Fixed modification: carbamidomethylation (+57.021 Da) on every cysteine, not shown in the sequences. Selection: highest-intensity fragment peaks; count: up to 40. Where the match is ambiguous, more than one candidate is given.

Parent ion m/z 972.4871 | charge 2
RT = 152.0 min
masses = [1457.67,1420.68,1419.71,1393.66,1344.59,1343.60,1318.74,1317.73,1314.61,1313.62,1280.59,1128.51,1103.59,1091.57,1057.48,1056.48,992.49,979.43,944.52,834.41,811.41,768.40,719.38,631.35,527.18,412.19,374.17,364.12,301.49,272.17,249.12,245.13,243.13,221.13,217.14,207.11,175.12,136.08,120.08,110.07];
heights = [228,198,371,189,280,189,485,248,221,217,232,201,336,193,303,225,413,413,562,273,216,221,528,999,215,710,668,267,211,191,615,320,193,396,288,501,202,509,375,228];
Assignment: TFYIAEQVSHHPPISAF - 90%
Mods: none
Molecular formula: C92H130N22O25
Precursor mass error: +1.0 ppm
Bonds covered: 7 of 16
Peptide ends: one end was not made by the enzyme
Residues whose order the peaks leave open: T1-F2, A5-Q7, S9-H10, P12-F17
Ion assignments: imm(H) 110.07, imm(F) 120.08, imm(Y) 136.08, a2 221.13, b2 249.12, b3 412.19, y6 631.35, y7 768.40, y9 992.49, y10 1091.57, b11 1313.62, b12-NH3 1393.66, y13 1419.71

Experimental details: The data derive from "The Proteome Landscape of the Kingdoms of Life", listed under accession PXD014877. The sample: organism: Gallus gallus; fraction: high-pH fraction 7. Digestion protease: trypsin. Fragmentation: HCD; instrument: Q Exactive.